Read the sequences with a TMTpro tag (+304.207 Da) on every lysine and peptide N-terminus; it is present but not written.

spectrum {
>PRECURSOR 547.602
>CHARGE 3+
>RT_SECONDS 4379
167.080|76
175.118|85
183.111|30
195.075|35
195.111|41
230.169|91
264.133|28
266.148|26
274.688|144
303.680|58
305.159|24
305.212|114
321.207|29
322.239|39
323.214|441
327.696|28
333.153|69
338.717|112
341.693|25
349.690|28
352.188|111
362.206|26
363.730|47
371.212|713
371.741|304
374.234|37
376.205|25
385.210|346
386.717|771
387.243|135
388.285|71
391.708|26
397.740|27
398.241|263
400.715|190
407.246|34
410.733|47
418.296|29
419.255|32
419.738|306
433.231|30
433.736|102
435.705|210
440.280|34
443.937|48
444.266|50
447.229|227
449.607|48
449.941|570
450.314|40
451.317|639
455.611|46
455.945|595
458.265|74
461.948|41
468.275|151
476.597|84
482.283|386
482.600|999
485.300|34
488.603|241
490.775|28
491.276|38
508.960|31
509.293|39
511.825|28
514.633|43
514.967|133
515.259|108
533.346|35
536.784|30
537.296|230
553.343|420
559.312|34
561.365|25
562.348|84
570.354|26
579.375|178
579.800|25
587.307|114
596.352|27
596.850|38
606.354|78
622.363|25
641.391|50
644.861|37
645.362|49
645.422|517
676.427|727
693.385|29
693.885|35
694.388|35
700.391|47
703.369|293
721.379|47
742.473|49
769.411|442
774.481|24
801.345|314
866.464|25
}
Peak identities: y1 +K (451.317) | y2(2+) +P (274.688) | y3 +P (645.422) | y3(2+) (323.214) | y4 +P (742.473) | y4(2+) (371.741) | b1 +Y (468.275) | b2-H3PO4 (537.296) | b4-H3PO4 (801.345) | a1 (440.280) | whole tag (305.212)
What it could be:
1) YS(+79.97)PS(+79.97)PPPK | 98%
Formula: C57[13C]14H113N11[15N]4O24P2
Cleavages seen: 5 of 7
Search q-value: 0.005
Observed mass: 1639.784 Da
Residues whose order the peaks leave open: S2-S4

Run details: The protease used was trypsin. The fragments were produced by HCD.